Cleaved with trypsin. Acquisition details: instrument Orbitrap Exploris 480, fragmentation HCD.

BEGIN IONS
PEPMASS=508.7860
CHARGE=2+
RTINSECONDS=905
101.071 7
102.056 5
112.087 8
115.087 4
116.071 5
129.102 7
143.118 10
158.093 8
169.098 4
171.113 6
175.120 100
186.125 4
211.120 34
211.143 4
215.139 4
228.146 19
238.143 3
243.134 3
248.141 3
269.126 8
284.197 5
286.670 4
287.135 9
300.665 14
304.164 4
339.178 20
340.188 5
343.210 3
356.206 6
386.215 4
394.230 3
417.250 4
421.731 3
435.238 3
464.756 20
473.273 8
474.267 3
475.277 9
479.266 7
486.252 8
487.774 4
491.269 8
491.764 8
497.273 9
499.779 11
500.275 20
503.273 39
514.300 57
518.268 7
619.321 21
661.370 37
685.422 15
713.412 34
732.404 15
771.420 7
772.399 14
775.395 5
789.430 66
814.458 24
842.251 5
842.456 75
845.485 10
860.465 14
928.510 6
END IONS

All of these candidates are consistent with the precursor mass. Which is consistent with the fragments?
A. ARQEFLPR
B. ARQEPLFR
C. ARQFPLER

Option C.

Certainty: high
Matched peaks: 101.071 imm Q, 102.056 imm E, 112.087 imm R-NH3, 158.093 y1-NH3, 175.120 y1, 211.120 b2-NH3, 211.143 int. PL, 228.146 b2, 243.134 b4-H2O++, 287.135 y2-NH3, 300.665 b5++, 304.164 y2, 339.178 b3-NH3, 340.188 int. PLE, 356.206 b3, 386.215 y6-H2O++, 417.250 y3, 421.731 b7++, 464.756 y7-NH3++, 473.273 y7++, 475.277 a4, 486.252 b4-NH3, 497.273 y4-NH3, 499.779 prec-H2O++, 500.275 prec-NH3++, 503.273 b4, 514.300 y4, 661.370 y5, 685.422 a6, 713.412 b6, 771.420 y6-H2O, 772.399 y6-NH3, 789.430 y6, 814.458 a7, 842.456 b7, 928.510 y7-NH3